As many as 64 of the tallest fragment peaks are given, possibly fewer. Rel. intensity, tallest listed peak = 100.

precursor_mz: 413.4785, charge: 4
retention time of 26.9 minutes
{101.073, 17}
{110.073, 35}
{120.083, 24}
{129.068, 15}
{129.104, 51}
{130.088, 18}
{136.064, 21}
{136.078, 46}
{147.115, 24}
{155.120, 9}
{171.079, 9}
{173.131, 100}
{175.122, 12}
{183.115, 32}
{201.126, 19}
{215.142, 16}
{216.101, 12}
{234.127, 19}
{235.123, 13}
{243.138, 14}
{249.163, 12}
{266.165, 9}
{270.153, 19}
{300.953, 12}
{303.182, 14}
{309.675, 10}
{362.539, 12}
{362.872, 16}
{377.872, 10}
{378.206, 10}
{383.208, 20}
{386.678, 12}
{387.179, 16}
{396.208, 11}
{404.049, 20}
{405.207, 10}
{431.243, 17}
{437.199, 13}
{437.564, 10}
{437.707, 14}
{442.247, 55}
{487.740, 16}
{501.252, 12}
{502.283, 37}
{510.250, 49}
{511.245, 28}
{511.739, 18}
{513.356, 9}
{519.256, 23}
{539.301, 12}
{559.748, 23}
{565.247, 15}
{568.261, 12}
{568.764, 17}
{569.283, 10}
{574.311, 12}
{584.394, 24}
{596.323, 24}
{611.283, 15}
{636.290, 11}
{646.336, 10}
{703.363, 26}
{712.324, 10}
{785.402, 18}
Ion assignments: [(136.078, "imm. Y"), (502.283, "y4"), (110.073, "imm. H"), (383.208, "y10+++"), (785.402, "y7"), (431.243, "y3"), (101.073, "a1"), (303.182, "y2"), (574.311, "y10++"), (175.122, "y1"), (437.564, "y11+++")]
Interpretation: QVIYPHKPAN[Deamidated]AQQR (0.70)
Precursor neutral mass: 1649.885 Da

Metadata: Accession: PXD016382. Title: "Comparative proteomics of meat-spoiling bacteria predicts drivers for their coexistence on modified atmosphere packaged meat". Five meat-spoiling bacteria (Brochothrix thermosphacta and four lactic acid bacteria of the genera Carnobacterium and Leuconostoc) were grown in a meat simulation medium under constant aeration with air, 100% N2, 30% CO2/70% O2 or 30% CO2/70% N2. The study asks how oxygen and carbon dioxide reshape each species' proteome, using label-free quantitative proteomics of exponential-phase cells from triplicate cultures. Experimental condition: material: bacterial cells; medium: meat simulation medium; time: exponential growth phase. The enzyme used for digestion was trypsin. Measured on Q Exactive HF-X (HCD).